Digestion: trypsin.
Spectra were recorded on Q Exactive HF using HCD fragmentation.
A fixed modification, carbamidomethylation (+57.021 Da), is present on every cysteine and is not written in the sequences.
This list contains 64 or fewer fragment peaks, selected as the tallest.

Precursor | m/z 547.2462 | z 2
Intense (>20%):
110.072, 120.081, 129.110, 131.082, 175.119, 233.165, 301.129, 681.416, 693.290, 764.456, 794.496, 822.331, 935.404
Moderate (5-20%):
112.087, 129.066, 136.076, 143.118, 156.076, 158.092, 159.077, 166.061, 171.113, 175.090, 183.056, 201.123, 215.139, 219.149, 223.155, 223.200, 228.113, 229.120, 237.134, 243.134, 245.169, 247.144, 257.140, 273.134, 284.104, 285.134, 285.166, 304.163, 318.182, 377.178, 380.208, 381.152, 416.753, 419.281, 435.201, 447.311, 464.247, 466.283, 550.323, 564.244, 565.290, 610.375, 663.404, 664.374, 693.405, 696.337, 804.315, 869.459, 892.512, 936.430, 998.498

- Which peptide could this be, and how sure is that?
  {"SALEEEMER": "99%"}

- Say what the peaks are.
  175.119 y_1; 304.163 y_2; 435.201 y_3; 564.244 y_4; 693.290 y_5; 822.331 y_6; 935.404 y_7; 159.077 b_2; 158.092 y_1-17; 804.315 y_6-18; 131.082 a_2; 112.087 immonium R-17